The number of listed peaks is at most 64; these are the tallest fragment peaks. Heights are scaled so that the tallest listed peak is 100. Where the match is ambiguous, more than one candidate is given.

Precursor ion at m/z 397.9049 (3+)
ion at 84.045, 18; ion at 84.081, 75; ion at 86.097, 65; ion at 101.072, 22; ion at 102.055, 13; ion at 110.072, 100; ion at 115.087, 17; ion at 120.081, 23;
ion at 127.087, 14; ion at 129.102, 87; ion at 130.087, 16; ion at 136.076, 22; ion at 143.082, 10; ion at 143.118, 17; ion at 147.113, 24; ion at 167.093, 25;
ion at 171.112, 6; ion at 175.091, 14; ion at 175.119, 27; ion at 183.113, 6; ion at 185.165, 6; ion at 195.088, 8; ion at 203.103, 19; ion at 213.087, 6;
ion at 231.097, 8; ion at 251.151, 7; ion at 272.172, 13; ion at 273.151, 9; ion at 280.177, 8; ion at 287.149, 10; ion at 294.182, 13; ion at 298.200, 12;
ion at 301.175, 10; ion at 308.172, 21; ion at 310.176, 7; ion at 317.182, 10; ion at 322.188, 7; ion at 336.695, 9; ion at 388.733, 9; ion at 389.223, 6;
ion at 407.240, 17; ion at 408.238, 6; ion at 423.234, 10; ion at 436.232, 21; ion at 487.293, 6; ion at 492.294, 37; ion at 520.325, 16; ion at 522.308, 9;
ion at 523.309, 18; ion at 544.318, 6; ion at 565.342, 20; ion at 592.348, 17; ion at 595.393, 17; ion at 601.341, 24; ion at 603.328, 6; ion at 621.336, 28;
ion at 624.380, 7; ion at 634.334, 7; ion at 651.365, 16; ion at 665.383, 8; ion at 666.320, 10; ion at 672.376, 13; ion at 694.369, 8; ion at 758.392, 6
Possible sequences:
1) H(cam)LVLAGGSKPR	70%
2) (cam)-HLVLAGGSKPR	20%
Source protein: Transcription elongation factor SPT5 (SUPT5H, O00267) | Protein's organism: Homo sapiens | Observed mass: 1190.693 Da
Peak identities for the leading candidate:
mz,ion
175.119,y1
272.172,y2
487.293,y4
544.318,y5
601.341,y6
301.175,y6^2
672.376,y7
336.695,y7^2
308.172,b2
407.240,b3
520.325,b4
389.223,b3-H2O
167.093,a1
280.177,a2
84.081,imm. K-NH3
86.097,imm. L/I
110.072,imm. H

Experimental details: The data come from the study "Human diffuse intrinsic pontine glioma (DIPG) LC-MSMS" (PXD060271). The specimen is from Homo sapiens. The protein sample was treated with trypsin for digestion. Instrument used: Q Exactive HF. Fragmentation used: HCD.